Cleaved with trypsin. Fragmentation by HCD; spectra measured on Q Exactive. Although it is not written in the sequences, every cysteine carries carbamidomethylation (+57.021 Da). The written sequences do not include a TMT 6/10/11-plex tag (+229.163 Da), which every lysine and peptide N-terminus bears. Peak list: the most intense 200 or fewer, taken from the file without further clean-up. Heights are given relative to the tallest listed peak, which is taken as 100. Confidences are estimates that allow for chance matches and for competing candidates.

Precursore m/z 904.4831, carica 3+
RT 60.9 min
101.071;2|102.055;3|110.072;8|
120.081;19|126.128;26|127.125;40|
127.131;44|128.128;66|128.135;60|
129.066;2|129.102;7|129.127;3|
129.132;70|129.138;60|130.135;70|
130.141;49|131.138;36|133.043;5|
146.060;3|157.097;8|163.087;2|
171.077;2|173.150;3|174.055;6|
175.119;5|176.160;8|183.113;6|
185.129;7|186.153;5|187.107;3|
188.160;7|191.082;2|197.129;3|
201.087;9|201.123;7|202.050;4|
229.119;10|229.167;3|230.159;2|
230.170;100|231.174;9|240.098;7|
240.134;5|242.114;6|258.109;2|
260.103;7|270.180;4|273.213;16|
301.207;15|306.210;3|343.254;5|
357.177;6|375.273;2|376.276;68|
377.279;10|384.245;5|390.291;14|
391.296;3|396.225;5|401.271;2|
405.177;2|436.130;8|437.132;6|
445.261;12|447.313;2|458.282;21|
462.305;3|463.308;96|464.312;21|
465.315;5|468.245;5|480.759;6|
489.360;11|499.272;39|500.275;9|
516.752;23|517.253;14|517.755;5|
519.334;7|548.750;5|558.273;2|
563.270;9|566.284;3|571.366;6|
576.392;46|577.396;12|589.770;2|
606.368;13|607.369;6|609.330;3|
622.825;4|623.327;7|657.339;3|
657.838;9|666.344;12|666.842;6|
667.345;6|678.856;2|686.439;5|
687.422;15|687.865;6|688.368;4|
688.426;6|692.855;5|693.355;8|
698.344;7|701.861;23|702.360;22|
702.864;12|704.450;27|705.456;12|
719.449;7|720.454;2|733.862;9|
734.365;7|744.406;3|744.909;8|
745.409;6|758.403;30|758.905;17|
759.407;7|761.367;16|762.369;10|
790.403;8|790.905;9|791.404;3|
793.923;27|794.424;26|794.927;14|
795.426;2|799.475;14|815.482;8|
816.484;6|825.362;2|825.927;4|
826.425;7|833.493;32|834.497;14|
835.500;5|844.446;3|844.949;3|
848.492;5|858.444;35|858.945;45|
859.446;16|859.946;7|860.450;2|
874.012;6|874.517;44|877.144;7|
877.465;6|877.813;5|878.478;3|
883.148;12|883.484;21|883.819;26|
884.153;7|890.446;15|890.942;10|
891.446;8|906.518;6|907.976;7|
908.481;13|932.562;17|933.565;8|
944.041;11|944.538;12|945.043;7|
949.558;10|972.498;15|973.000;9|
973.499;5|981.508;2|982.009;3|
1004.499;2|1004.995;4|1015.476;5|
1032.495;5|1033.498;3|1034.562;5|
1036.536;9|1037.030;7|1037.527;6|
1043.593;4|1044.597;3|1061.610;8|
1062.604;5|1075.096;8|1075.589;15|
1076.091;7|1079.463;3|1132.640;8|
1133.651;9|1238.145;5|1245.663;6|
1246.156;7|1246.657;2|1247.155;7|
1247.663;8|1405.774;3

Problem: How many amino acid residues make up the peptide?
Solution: Number of residues: 20.

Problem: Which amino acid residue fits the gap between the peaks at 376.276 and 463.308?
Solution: The match is serine (S): gap 87.032, residue mass 87.032.

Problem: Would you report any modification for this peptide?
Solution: Yes (oxidation on M2).

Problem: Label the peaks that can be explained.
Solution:
y(1): 376.276
y(2): 463.308
y(3): 576.392
y(4): 704.450
y(5): 833.493
y(6): 932.562
y(7): 1061.610
y(8): 1132.640
y(15)++: 944.041
y(17)++: 1075.096
b(1): 301.207
b(3): 563.270
b(5): 825.362
b(7)++: 548.750
b(10)++: 698.344
b(11)++: 733.862
b(12)++: 790.403
b(13)++: 825.927
b(14)++: 890.446
b(16)++: 1004.499
y(4)-H2O: 686.439
y(4)-NH3: 687.422
y(5)-H2O: 815.482
y(7)-H2O: 1043.593
y(13)-H2O++: 799.475
b(2)-CH4SO: 384.245
b(3)-CH4SO: 499.272
b(5)-CH4SO: 761.367
b(7)-CH4SO: 1032.495
b(7)-NH3: 1079.463
b(8)-NH3++: 589.770
a(1): 273.213
parent-CH4SO+++: 883.148
VEQ internal: 357.177
imm Q: 101.071
imm E: 102.055
imm F: 120.081
intact tag: 230.170
reporter: 126.128
reporter: 127.125
reporter: 127.131
reporter: 128.128
reporter: 128.135
reporter: 129.127
reporter: 129.132
reporter: 129.138
reporter: 130.135
reporter: 130.141
reporter: 131.138
intact tag isotope: 231.174
y(1) isotope: 377.279
y(2) isotope: 464.312
y(2) 2nd isotope: 465.315
b(3)-CH4SO isotope: 500.275
y(3) isotope: 577.396
y(4)-NH3 isotope: 688.426
y(4) isotope: 705.456
b(11)++ isotope: 734.365
b(5)-CH4SO isotope: 762.369
b(12)++ isotope: 790.905
b(12)++ 2nd isotope: 791.404
y(5)-H2O isotope: 816.484
b(13)++ isotope: 826.425
y(5) isotope: 834.497
y(5) 2nd isotope: 835.500
parent-CH4SO+++ isotope: 883.484
parent-CH4SO+++ 2nd isotope: 883.819
parent-CH4SO+++ 3rd isotope: 884.153
b(14)++ isotope: 890.942
b(14)++ 2nd isotope: 891.446
y(6) isotope: 933.565
y(15)++ isotope: 944.538
y(15)++ 2nd isotope: 945.043
b(16)++ isotope: 1004.995
b(7)-CH4SO isotope: 1033.498
y(7)-H2O isotope: 1044.597
y(7) isotope: 1062.604
y(17)++ isotope: 1075.589
y(17)++ 2nd isotope: 1076.091
y(8) isotope: 1133.651

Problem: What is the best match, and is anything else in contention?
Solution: {"AM[Oxidation]DFDRDVLSALAEVEQLSK": "99%"}

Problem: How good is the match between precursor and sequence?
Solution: m/z calculated: 904.4824. Resulting error: +0.8 ppm.